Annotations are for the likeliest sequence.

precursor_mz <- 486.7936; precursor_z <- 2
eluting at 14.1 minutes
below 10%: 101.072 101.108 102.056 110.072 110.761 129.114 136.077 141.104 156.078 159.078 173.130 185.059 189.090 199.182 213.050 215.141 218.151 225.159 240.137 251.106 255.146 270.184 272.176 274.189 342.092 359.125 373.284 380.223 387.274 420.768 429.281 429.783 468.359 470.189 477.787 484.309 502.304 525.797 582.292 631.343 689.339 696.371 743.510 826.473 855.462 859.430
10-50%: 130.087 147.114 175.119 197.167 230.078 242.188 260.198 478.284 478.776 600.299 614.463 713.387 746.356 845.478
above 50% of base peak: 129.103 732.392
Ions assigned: 147.114 = y1 +K, 260.198 = y2 +L, 373.284 = y3 +I, 614.463 = y5 +KI, 743.510 = y6 +E, 429.281 = y7++ +N, 230.078 = b2 +DN, 359.125 = b3 +E, 600.299 = b5 +KI, 713.387 = b6 +I, 826.473 = b7 +L, 129.103 = y1-H2O, 130.087 = y1-NH3, 242.188 = y2-H2O, 468.359 = y4-H2O, 420.768 = y7-NH3++, 213.050 = b2-NH3, 342.092 = b3-NH3, 470.189 = b4-NH3, 582.292 = b5-H2O, 477.787 = precursor-H2O++, 478.284 = precursor-NH3++, 101.108 = imm K, 102.056 = imm E, 429.783 = y7++ 13C
Candidate peptides:
- DNEKIILK 99%
PTMs: none
Formula: C43H77N11O14
Theoretical neutral mass: 971.5651 Da
Matched intensity: 50%
Measured neutral mass: 971.573 Da

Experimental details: Sample organism: Desulfofundulus sp. TPOSR. Conditions of this sample: strain: TPOSR (DSM 110707); genome: GCF_011393055.1; material: cells; treatment: methanol (20 mM) as electron donor; time: mid-exponential phase. The protease here was trypsin. Instrument and fragmentation method: Orbitrap Exploris 480, HCD.